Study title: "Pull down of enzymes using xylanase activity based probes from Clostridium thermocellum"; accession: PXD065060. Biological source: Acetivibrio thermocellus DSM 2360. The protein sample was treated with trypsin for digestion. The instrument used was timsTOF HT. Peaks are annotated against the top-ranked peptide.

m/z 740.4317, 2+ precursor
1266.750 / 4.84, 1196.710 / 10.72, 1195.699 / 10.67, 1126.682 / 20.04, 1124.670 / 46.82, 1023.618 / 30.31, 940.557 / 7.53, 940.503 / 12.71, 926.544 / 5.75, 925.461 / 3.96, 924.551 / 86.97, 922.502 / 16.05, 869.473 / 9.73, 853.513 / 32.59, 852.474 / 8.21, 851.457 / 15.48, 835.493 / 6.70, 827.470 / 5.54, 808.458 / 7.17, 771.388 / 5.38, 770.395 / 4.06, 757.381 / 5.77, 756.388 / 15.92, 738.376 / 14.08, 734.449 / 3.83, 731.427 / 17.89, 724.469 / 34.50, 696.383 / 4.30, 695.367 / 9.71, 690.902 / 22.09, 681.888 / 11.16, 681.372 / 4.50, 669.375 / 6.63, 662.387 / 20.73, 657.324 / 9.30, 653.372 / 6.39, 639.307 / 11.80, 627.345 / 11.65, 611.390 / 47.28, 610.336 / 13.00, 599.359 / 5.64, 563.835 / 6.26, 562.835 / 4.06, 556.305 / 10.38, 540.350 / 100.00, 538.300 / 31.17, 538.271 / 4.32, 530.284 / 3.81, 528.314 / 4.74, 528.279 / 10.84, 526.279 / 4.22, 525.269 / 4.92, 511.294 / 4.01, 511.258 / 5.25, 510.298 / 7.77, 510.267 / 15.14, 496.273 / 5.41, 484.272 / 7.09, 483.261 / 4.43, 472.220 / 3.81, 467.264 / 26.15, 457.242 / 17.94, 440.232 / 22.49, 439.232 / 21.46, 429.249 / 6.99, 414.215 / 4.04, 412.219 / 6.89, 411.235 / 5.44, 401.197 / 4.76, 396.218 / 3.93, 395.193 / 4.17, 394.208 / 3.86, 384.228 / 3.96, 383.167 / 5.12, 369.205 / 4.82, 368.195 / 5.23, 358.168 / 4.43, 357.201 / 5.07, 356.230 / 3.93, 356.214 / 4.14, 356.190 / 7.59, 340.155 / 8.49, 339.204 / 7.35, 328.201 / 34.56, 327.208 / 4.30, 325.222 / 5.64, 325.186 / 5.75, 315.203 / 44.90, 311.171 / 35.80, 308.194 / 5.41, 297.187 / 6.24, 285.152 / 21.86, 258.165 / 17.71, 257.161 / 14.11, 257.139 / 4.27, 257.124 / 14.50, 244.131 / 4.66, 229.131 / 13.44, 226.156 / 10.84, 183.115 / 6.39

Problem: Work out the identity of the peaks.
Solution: y3 +PAK at 315.203, y5 +PK at 540.350, y6 +A at 611.390, y7 +L at 724.469, y8 +E at 853.513, y9 +A at 924.551, y10 +V at 1023.618, y11 +T at 1124.670, y11^2 at 562.835, y12 +A at 1195.699, y13 +A at 1266.750, y14^2 +G at 662.387, y15^2 +G at 690.902, b4 at 285.152, b5 +A at 356.190, b6 +T at 457.242, b7 +V at 556.305, b8 +A at 627.345, b9 +E at 756.388, b10 +L at 869.473, b11 +A at 940.503, y8-H2O at 835.493, y14-H2O^2 at 653.372, y15-H2O^2 at 681.888, b6-H2O at 439.232, b7-H2O at 538.300, b9-H2O at 738.376, b10-H2O at 851.457, b11-H2O at 922.502, a4 at 257.161, a7 at 528.314, precursor-H2O^2 at 731.427, PK internal at 226.156, AAT internal at 244.131, GGAA internal at 257.124, y12 isotope at 1196.710

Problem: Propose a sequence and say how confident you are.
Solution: VGGAATVAELAPKPAK
Conf.: firm, 99%

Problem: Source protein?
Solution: Beta-xylanase (Cthe_1838, A3DGI0), residues 209 to 224.

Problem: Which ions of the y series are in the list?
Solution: y3, y5, y6, y7, y8, y9, y10, y11, y12, y13, y14 and y15.

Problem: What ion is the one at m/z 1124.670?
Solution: The peak at m/z 1124.670 is the ion y11, which here means the last 11 residues (TVAELAPKPAK), charge 1+.

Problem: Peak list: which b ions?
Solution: b4, b5, b6, b7, b8, b9, b10 and b11.